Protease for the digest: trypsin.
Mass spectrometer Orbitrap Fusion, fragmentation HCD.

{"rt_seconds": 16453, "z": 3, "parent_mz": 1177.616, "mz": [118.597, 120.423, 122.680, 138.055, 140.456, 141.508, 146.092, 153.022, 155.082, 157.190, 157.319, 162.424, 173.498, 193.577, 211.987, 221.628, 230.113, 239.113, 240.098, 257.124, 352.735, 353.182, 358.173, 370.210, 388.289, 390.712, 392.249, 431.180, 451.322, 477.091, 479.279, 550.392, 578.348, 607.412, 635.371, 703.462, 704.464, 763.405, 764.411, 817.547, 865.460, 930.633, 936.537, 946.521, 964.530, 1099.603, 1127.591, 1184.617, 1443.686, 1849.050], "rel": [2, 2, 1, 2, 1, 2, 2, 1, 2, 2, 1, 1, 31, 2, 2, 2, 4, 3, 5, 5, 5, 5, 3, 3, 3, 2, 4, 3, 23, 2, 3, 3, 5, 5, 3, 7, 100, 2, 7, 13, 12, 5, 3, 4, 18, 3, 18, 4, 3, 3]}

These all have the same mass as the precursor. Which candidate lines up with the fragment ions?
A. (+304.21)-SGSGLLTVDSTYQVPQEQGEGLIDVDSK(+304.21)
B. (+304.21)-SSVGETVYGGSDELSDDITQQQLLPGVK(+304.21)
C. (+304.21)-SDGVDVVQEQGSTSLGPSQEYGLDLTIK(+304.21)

The peptide is (+304.21)-SSVGETVYGGSDELSDDITQQQLLPGVK(+304.21) (B).

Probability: 99%
Identified fragments: 155.08 int PG, 230.11 int TQ, 257.12 int QQ, 352.74 y4^2, 358.17 int TQQ, 370.21 int QQL, 392.25 b1, 431.18 int LSDD, 451.32 y1, 479.28 b2, 550.39 y2, 578.35 b3, 607.41 y3, 635.37 b4, 704.46 y4, 764.41 b5, 817.55 y5, 865.46 b6, 930.63 y6, 936.54 a7, 946.52 b7-18, 964.53 b7, 1099.60 a8, 1127.59 b8, 1184.62 b9, 1443.69 b12